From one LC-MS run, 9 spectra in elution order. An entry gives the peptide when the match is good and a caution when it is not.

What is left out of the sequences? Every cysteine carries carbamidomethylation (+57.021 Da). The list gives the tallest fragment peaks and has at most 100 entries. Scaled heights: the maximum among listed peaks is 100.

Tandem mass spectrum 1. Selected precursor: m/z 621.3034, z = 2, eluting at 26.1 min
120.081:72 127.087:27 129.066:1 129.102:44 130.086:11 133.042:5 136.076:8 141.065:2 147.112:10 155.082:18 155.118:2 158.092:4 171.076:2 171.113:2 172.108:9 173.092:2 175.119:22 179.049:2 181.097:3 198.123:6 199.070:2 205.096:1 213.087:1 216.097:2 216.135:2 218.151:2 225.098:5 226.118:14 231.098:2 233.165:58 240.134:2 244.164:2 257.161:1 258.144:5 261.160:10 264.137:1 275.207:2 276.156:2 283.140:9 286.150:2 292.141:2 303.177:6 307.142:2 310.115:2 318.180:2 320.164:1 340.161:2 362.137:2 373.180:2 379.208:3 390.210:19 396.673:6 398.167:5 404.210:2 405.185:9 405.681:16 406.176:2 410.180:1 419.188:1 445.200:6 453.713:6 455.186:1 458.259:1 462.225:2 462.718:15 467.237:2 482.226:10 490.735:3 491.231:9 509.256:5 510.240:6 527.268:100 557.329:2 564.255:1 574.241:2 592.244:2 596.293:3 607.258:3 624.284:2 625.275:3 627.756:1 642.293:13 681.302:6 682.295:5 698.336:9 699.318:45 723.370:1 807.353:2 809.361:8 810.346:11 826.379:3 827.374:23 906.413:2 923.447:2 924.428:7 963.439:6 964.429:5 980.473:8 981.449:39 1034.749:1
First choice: FIGPQGN[Deamidated]HSQR 99%
Modified residues: deamidation on N7
Calculated monoisotopic mass: 1240.5949 Da
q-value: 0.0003
Fragment assignments:
F immonium	120.08
int GP-CO	127.09
int GP	155.08
y1-NH3	158.09
int IG	171.11
y1	175.12
int PQ-CO	198.12
int SQ	216.10
int HS	225.10
int PQ	226.12
a2	233.17
b2	261.16
int GPQ	283.14
y2-NH3	286.15
y2	303.18
int GN[Deamidated]H	310.12
b3	318.18
int GPQG	340.16
y3-NH3	373.18
y3	390.21
int PQGN[Deamidated]	398.17
y7-H2O^2	405.19
y7-NH3^2	405.68
y8-H2O^2	453.71
y8^2	462.72
y9-H2O^2	482.23
y9^2	491.23
y4-H2O	509.26
y4-NH3	510.24
y4	527.27
y5-H2O	624.28
y5-NH3	625.28
y5	642.29
y6-H2O	681.30
y6-NH3	682.30
y6	699.32
y7-H2O	809.36
y7-NH3	810.35
y7	827.37
y8-H2O	906.41
y8	924.43
y9-H2O	963.44
y9-NH3	964.43
y9	981.45

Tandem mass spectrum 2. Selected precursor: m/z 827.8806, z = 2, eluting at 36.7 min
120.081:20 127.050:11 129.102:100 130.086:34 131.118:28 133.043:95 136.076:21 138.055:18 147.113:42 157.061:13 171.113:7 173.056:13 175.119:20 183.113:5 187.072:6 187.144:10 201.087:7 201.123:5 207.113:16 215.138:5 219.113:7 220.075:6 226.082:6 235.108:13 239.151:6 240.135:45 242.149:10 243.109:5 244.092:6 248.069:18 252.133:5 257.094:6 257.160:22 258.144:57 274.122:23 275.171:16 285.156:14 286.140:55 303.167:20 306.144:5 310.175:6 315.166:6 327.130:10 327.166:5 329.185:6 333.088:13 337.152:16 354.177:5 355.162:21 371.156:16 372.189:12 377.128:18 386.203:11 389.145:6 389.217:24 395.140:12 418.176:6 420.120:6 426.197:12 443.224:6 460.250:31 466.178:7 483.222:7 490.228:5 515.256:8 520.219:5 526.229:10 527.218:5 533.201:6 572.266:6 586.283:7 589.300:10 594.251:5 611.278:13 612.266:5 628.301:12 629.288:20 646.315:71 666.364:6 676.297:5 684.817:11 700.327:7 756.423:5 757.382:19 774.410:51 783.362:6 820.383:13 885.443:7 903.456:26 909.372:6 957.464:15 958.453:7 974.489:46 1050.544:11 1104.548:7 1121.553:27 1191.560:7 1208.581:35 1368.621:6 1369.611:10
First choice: GDLCSFAEKGEANQK via the M+1 peak 99%
Modified residues: only the fixed ones
Calculated monoisotopic mass: 1652.7464 Da
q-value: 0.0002
Fragment assignments:
F immonium	120.08
y1-H2O	129.10
y1-NH3	130.09
C(cam) immonium	133.04
y1	147.11
b2	173.06
int GE	187.07
int AE	201.09
int SF-CO	207.11
int FA	219.11
int CS-CO	220.08
int SF	235.11
int NQ	243.11
int CS	248.07
y2-H2O	257.16
a3	258.14
int LC	274.12
y2	275.17
b3	286.14
int SFA	306.14
int EKG	315.17
y3-NH3	372.19
int CSF-H2O	377.13
int AEKG	386.20
y3	389.22
int CSF	395.14
y4-NH3	443.22
y4	460.25
int CSFA	466.18
b5	533.20
y5-NH3	572.27
y5	589.30
y6-H2O	628.30
y6-NH3	629.29
y6	646.32
y12-NH3^2	676.30
y12^2	684.82
y7-NH3	757.38
y7	774.41
y8-H2O	885.44
y8	903.46
y9-NH3	957.46
y9	974.49
y10	1121.55
y11-NH3	1191.56
y11	1208.58
y12	1368.62

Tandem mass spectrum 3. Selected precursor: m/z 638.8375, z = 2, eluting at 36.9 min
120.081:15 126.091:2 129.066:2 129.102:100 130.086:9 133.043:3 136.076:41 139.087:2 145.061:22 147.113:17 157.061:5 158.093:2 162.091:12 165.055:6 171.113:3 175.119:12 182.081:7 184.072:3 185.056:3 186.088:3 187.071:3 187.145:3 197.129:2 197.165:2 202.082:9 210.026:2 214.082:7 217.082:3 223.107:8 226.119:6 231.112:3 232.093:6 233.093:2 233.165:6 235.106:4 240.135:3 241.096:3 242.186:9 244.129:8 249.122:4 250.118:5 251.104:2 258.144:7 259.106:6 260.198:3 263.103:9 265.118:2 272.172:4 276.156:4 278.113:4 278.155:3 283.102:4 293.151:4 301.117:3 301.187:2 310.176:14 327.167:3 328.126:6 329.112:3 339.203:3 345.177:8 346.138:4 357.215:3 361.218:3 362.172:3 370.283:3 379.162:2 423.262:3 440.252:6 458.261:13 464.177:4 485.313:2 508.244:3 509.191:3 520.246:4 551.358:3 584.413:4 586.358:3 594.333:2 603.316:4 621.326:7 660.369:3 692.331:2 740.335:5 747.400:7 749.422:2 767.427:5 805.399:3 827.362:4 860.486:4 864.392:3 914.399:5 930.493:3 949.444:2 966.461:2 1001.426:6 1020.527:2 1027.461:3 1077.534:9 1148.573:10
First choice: KAGCLSGIESVR 90%
Modified residues: only the fixed ones
Calculated monoisotopic mass: 1275.6605 Da
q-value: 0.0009
Cleavage: one end was not made by the enzyme
Fragment assignments:
C(cam) immonium	133.04
y1-NH3	158.09
y1	175.12
b3-NH3	240.14
y3	361.22
y6	660.37
y7	747.40
y8	860.49
y9	1020.53
y10	1077.53
y11	1148.57

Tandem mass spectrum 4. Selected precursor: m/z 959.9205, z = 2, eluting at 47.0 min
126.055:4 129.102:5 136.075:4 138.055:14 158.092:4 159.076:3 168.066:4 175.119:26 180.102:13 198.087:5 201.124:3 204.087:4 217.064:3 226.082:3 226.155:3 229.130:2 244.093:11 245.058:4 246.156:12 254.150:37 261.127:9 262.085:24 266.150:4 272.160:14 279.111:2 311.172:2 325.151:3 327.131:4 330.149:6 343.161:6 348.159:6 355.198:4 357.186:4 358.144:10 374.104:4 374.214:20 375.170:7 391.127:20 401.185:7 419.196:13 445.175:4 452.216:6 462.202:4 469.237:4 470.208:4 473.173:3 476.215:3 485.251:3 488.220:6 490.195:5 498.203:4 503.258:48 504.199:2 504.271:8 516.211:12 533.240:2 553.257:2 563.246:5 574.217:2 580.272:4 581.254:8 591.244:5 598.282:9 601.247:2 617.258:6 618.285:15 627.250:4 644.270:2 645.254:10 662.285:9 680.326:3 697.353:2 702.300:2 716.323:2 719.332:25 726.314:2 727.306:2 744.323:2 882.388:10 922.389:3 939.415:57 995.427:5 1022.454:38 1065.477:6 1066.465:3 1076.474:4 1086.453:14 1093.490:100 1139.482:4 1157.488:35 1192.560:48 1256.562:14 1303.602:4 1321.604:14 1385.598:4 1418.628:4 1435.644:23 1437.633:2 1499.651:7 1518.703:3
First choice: unknown

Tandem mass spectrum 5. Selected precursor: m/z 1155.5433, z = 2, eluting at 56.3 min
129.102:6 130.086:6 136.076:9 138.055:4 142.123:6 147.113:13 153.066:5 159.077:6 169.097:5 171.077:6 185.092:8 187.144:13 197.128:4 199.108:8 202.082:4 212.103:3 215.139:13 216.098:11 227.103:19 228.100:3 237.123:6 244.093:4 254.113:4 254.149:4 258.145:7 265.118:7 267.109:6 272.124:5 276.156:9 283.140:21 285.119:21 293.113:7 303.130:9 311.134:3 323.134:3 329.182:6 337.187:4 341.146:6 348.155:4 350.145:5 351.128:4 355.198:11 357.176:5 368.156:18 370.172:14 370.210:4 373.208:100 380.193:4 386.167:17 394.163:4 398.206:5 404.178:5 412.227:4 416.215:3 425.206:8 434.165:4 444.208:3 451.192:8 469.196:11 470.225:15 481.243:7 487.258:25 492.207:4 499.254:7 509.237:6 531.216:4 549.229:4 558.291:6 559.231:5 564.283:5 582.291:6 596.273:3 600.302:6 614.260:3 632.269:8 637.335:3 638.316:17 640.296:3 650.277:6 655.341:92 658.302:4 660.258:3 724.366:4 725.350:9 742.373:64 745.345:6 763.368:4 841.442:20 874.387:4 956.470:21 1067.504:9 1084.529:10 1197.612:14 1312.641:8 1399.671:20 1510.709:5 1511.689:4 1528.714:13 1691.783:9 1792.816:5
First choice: ITGGSTTYESDLQDVSPANPEK via the M+1 peak 99%
Modified residues: none
Calculated monoisotopic mass: 2308.0707 Da
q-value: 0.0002
Fragment assignments:
y1-H2O	129.10
y1-NH3	130.09
Y immonium	136.08
y1	147.11
int TG	159.08
int PA	169.10
int SP	185.09
a2	187.14
b2-H2O	197.13
int PE-CO	199.11
int GGS	202.08
int NP	212.10
b2	215.14
int TGG	216.10
int PE	227.10
int TY-CO	237.12
int QD	244.09
b3-H2O	254.15
y2-H2O	258.15
int TY	265.12
y2	276.16
int PAN	283.14
int YE	293.11
int TGGS	303.13
int NPE-H2O	323.13
b4	329.18
int NPE	341.15
y3-H2O	355.20
int DLQ	357.18
int SPAN	370.17
y3	373.21
int PANP	380.19
int TYE	394.16
b5-H2O	398.21
b5	416.22
int SDLQ	444.21
y4-NH3	470.23
b6-H2O	499.25
int PANPE	509.24
y5	558.29
b7-H2O	600.30
y6-H2O	637.34
y6-NH3	638.32
y6	655.34
y7-H2O	724.37
y7-NH3	725.35
y7	742.37
b8-H2O	763.37
y8	841.44
y9	956.47
y10-NH3	1067.50
y10	1084.53
y11	1197.61
y12	1312.64
y13	1399.67
y14-H2O	1510.71
y14-NH3	1511.69
y14	1528.71
y15	1691.78
y16	1792.82

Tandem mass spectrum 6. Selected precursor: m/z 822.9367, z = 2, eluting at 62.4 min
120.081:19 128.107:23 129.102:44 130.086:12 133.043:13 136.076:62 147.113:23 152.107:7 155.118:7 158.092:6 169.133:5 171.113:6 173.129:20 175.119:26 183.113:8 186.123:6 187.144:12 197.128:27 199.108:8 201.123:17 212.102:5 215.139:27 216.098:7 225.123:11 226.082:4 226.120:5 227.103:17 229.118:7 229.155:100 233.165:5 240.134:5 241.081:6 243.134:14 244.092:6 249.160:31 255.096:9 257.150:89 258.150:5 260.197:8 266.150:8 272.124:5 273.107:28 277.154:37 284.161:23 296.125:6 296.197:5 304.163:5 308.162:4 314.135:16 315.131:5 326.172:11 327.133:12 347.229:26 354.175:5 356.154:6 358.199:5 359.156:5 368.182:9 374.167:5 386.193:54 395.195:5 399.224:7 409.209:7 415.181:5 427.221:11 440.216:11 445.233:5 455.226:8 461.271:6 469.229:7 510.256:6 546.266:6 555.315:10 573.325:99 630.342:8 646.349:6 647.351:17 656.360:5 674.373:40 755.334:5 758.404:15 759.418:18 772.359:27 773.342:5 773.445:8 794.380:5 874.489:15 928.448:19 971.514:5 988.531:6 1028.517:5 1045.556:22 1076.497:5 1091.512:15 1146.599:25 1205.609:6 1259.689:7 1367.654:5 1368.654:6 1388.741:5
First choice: LE[Methyl]ELTGNTVTPESLK 70%; alternatively LEE[Methyl]LTGNTVTPESLK 20%
The site of the modification is ambiguous.
Fragment assignments, taking the likeliest candidate:
y1-H2O	129.10
y1-NH3	130.09
y1	147.11
int TP-CO	171.11
int TV-CO	173.13
int TV-H2O	183.11
int LT-CO	187.14
int LT-H2O	197.13
int TP	199.11
int TV	201.12
int LT	215.14
int NT	216.10
int EL-H2O	225.12
int PE	227.10
a2	229.16
int EL	243.13
int E[Methyl]E-H2O	255.10
b2	257.15
y2	260.20
int E[Methyl]E	273.11
int PES-H2O	296.13
int PES	314.14
y3	347.23
a3	358.20
b3-H2O	368.18
int TGNT	374.17
b3	386.19
int TVTP	399.22
int TPES	415.18
int VTPE	427.22
y5-H2O	555.32
y5	573.33
y12^2	630.34
y6-H2O	656.36
y6	674.37
y7	773.45
y8	874.49
b9	971.51
y9	988.53
y10-NH3	1028.52
y10	1045.56
y11	1146.60
y12	1259.69
b13-NH3	1368.65
y13	1388.74

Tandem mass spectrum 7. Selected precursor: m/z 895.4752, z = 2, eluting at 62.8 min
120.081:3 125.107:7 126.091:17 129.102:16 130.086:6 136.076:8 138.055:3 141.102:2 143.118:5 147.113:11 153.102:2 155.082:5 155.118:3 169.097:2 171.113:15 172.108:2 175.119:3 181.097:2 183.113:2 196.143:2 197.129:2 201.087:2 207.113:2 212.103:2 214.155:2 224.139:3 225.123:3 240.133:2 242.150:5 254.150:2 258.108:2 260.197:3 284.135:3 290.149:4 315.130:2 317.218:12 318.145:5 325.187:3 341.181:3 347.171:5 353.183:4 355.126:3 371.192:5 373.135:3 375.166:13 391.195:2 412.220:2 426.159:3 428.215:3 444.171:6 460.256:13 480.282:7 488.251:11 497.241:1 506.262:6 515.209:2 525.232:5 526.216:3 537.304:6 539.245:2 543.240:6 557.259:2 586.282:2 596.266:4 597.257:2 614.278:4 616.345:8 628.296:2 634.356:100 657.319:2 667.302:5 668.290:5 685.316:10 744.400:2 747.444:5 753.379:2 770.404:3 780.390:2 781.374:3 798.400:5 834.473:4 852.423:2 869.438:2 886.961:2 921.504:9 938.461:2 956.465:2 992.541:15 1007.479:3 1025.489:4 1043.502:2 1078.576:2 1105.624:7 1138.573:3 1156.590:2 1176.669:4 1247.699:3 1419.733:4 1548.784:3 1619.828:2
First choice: [Acetyl]-KAEGDAAIASSIPGYGLK 90%
Modified residues: acetylation on the N-terminus
Calculated monoisotopic mass: 1788.9258 Da
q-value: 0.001
Fragment assignments:
y1-H2O	129.10
y1-NH3	130.09
Y immonium	136.08
a1	143.12
y1	147.11
int PG	155.08
b1	171.11
int AE	201.09
a2	214.16
b2-H2O	224.14
b2-NH3	225.12
b2	242.15
int AEG	258.11
y2	260.20
int GDAA	315.13
y3	317.22
int PGY	318.15
b3-H2O	353.18
b3	371.19
int AEGD	373.14
int PGYG	375.17
int GYGL	391.20
b4	428.22
y4	480.28
int PGYGL	488.25
b5-H2O	525.23
b5-NH3	526.22
y5	537.30
b5	543.24
a6	586.28
b6-H2O	596.27
b6-NH3	597.26
b6	614.28
y6	634.36
a7	657.32
b7-H2O	667.30
b7-NH3	668.29
b7	685.32
y7	747.44
a8	770.40
b8-H2O	780.39
b8-NH3	781.37
b8	798.40
y8	834.47
b9	869.44
prec-NH3^2	886.96
y9	921.50
b10-H2O	938.46
b10	956.47
y10	992.54
b11-H2O	1025.49
b11	1043.50
y11	1105.62
b12-H2O	1138.57
b12	1156.59
y12	1176.67
y13	1247.70
y16	1548.78
y17	1619.83

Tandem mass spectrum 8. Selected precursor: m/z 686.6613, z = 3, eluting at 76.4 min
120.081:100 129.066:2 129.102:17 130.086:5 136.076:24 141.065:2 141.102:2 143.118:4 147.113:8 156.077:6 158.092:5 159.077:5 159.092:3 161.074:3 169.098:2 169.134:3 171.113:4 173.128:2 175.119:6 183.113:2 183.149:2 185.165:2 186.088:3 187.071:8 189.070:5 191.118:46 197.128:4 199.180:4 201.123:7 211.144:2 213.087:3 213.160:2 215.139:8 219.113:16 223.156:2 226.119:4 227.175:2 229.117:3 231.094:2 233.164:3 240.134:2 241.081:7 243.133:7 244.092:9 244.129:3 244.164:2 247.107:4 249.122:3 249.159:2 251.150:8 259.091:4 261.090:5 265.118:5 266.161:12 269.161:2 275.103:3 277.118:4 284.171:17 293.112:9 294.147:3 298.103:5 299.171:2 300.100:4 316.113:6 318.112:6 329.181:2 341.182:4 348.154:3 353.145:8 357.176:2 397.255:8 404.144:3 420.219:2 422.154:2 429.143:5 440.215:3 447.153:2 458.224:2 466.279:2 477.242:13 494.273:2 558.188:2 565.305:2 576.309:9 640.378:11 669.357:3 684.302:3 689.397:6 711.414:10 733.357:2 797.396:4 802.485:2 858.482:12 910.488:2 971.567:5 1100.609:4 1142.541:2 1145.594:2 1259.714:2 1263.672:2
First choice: AFEEGMEYEIFAGSVLHK via the M+1 peak 90%
Modified residues: none
Calculated monoisotopic mass: 2055.9612 Da
Fragment assignments:
F immonium	120.08
int AG	129.07
y1-H2O	129.10
y1-NH3	130.09
Y immonium	136.08
y1	147.11
int EG-CO	159.08
int GM-CO	161.07
int VL-CO	185.17
int EG	187.07
int GM	189.07
a2	191.12
int VL	213.16
int EI-CO	215.14
b2	219.11
int LH-CO	223.16
int GSV-H2O	226.12
int EE-H2O	241.08
int EI	243.13
int GSV	244.13
int FE-CO	249.12
int LH	251.15
int EE	259.09
int ME	261.09
int EY-CO	265.12
y2-H2O	266.16
int EY-H2O	275.10
int FE	277.12
y2	284.17
int EY	293.11
int EEG-H2O	298.10
int EGM-H2O	300.10
int EEG	316.11
int EGM	318.11
b3	348.15
y3	397.26
int EYE-H2O	404.14
int EYE	422.15
int EEGM	447.15
y6	640.38
y7	711.41
y8	858.48
y9	971.57
y10	1100.61
y11	1263.67

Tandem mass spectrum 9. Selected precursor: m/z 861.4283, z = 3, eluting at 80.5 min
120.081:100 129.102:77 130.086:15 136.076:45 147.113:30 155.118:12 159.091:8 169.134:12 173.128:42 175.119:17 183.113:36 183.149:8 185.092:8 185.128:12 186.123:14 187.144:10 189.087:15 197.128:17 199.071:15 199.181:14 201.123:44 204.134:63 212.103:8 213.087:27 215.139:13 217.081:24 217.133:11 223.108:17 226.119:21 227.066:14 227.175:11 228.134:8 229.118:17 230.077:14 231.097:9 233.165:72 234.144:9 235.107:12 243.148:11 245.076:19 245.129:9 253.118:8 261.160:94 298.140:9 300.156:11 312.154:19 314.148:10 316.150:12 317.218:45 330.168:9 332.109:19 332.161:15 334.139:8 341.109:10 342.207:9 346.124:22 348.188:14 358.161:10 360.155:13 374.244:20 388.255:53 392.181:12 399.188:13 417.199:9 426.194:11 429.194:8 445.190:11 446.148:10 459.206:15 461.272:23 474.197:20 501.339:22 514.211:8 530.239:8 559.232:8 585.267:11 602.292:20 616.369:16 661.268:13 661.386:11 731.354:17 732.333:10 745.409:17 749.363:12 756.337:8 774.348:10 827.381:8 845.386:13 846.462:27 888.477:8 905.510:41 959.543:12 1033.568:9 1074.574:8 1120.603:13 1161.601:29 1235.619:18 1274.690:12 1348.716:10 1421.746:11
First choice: LSEDNPDFNKFISDLTEDIALGK via the M+1 peak 98%
Modified residues: none
Calculated monoisotopic mass: 2580.2595 Da
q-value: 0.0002
Fragment assignments:
F immonium	120.08
y1-H2O	129.10
y1-NH3	130.09
y1	147.11
a2	173.13
b2-H2O	183.11
y2-H2O	186.12
b2	201.12
y2	204.13
int ISD-H2O	298.14
int DIA	300.16
b3-H2O	312.15
int ISD	316.15
y3	317.22
b3	330.17
int SED	332.11
int TED	346.12
int EDI	358.16
int PDF	360.16
y4	388.26
a4	417.20
b4	445.19
int SEDN	446.15
int DLTE	459.21
int NPDF	474.20
y5	501.34
b5	559.23
int PDFNK	602.29
y6	616.37
y7	745.41
int PDFNKF	749.36
y8	846.46
y9	959.54
y10	1074.57
y11	1161.60
y12	1274.69
y13	1421.75

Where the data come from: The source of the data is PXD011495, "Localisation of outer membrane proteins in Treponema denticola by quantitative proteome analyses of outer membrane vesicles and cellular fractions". Sample origin: Treponema denticola ATCC 35405. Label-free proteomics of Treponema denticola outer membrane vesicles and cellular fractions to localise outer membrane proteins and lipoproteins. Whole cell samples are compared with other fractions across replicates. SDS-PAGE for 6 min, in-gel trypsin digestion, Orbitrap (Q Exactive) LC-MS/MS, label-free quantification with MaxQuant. Experimental condition: strain: ATCC 35405. The protease used was trypsin. The spectra were recorded on Q Exactive.